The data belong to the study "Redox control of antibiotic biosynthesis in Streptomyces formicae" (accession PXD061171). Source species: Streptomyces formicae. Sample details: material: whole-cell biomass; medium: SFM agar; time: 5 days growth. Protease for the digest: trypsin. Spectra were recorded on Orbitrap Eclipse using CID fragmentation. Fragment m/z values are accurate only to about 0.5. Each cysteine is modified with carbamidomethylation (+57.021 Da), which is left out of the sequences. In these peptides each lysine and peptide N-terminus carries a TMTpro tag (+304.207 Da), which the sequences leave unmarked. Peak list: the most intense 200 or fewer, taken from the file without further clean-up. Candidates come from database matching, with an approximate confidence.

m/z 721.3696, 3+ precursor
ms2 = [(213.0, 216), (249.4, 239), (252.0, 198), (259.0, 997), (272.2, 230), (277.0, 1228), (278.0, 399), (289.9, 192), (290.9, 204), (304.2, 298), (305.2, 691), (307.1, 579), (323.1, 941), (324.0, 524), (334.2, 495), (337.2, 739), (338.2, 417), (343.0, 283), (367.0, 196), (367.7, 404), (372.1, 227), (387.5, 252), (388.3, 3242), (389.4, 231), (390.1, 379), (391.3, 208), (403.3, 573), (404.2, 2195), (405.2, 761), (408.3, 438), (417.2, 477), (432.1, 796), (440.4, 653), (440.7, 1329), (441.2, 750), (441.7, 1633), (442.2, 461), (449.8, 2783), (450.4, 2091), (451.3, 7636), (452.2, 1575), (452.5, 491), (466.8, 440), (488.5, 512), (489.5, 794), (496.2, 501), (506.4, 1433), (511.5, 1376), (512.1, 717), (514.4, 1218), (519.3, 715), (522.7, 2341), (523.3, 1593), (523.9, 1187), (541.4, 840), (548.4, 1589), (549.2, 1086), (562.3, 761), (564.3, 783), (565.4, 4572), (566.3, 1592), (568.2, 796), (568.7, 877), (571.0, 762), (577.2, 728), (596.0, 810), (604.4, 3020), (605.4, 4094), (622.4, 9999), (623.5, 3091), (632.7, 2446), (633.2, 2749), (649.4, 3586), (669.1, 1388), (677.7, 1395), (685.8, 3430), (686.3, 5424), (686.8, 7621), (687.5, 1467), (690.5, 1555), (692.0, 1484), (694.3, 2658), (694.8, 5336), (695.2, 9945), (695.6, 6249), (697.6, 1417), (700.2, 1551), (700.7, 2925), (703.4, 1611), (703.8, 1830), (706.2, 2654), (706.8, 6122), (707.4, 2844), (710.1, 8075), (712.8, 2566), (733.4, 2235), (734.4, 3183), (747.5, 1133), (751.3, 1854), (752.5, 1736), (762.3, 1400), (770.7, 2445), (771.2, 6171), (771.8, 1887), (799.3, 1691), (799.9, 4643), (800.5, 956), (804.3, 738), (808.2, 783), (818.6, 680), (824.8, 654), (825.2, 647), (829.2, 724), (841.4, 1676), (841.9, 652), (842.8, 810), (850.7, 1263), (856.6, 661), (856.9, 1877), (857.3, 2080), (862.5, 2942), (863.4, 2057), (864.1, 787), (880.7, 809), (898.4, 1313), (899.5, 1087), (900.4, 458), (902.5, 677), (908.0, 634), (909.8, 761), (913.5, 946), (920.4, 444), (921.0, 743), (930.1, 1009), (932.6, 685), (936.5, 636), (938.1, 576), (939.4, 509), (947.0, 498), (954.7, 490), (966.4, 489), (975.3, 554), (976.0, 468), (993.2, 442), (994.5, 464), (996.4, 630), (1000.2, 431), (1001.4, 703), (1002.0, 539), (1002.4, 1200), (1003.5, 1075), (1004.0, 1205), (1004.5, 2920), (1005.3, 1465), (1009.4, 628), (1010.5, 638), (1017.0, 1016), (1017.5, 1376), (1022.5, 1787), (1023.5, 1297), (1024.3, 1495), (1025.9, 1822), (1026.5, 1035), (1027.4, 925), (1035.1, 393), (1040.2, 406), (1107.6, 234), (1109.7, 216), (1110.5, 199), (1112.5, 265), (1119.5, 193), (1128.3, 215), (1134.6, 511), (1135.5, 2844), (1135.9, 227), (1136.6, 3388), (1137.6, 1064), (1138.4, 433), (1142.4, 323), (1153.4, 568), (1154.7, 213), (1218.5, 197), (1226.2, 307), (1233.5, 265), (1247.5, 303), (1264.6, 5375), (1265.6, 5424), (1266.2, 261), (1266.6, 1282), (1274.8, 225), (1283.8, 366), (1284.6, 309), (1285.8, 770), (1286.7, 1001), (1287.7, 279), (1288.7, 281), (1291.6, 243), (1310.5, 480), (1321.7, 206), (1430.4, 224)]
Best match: VTVEECLEM[+15.9949]EGNK [firm, 99%]
Modified residues: oxidation on M9; Formula: C78[13C]14H154N18[15N]4O32S2; Precursor mass error: -1.0 ppm; Bond coverage: 10 of 12; Precursor neutral mass: 2161.087 Da
Annotation: {"622.4": "y3", "451.3": "y1", "771.2": "b10^2", "706.8": "b9^2", "1264.6": "b8", "799.9": "b11^2", "565.4": "y2", "734.4": "y4-NH3", "623.5": "y3 13C", "604.4": "b3", "862.5": "b5", "1004.5": "b6-H2O", "1135.5": "b7", "449.8": "y5^2", "733.4": "b4 or y4-H2O", "404.2": "b1", "863.4": "b5 13C", "856.9": "b12^2", "751.3": "y4", "1022.5": "b6", "566.3": "y2 13C", "548.4": "y2-NH3", "452.2": "y1 13C", "1005.3": "b6-H2O 13C", "898.4": "y5", "1023.5": "b6 13C", "514.4": "y6^2", "405.2": "b1 13C"}